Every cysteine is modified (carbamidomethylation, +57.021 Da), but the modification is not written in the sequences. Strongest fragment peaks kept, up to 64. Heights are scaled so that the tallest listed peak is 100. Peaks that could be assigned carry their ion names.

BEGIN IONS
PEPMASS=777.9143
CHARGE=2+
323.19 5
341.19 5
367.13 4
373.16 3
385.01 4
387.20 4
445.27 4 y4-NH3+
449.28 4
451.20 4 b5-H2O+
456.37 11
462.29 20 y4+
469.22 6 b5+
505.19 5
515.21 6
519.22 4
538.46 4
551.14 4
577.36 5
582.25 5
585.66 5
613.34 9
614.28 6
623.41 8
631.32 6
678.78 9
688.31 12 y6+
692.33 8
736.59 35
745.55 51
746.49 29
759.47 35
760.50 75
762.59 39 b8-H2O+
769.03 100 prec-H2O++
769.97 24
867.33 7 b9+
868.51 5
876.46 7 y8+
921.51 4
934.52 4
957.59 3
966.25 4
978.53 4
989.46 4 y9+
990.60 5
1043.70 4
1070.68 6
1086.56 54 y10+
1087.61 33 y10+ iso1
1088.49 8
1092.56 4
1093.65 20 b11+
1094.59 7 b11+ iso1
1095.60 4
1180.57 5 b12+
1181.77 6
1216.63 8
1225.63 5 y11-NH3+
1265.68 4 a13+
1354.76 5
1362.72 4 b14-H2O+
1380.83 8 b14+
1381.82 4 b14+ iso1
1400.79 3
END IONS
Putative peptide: [+42.0106]-AAGARPLTSPESLSR 80%
Precursor neutral mass: 1553.814 Da

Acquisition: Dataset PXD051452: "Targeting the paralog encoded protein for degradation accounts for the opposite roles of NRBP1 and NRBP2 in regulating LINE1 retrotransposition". The sample analysed here came from Homo sapiens. The sample: strain: MCF-7; material: cells; extract: immunoprecipitate, in-gel trypsin digest. The peptides come from proteins digested with trypsin. Fragment tolerance: 0.5 m/z.